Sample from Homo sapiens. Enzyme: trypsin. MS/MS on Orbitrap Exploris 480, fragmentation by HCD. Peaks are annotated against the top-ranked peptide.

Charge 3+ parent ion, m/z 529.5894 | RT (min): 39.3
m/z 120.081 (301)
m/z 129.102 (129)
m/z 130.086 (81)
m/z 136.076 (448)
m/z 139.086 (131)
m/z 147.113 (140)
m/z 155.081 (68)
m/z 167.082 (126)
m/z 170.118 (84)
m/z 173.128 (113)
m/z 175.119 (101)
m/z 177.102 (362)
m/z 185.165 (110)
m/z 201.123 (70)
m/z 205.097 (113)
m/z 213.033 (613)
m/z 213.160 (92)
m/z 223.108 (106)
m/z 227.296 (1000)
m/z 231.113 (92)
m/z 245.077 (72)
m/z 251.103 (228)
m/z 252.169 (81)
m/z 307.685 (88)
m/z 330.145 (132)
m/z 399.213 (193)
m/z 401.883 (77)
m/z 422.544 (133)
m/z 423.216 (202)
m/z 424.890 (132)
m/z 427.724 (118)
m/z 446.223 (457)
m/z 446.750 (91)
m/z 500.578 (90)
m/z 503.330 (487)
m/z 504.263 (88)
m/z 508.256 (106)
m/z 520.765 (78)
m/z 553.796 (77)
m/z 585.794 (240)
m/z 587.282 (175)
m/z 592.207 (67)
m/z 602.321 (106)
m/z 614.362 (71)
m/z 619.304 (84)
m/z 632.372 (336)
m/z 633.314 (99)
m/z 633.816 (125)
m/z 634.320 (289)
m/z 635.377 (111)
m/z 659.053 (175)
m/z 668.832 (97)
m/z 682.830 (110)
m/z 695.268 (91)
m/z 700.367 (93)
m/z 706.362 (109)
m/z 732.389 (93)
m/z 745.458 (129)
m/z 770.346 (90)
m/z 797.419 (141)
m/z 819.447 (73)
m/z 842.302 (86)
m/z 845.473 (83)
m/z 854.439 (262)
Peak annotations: y1 (147.113), y4 (503.330), y4(2+) (252.169), y5 (632.372), y6 (745.458), y7(2+) (446.750), y8(2+) (504.263), y9(2+) (585.794), y10(2+) (634.320), y10(3+) (423.216), y11(2+) (668.832), y11(3+) (446.223), y12(3+) (500.578), b2 (251.103), b6 (695.268), b7 (842.302), y1-H2O (129.102), y1-NH3 (130.086), y5-H2O (614.362), y5-H2O(2+) (307.685), y9-CH4SO(2+) (553.796), y10-CH4SO(2+) (602.321), a2 (223.108), prec-CH4SO(3+) (508.256), YS[Dehydrated]P internal (330.145), imm Y (136.076)
Possible sequences:
  SYS[Dehydrated]PYDM[Oxidation]LESIRK: good
Mods: dehydration on S3 and oxidation on M7 | Formula: C70H107N17O23S | Monoisotopic mass: 1585.7446 Da | Error: +1.1 ppm | Matched intensity: 42% | Bond coverage: 10 of 12 | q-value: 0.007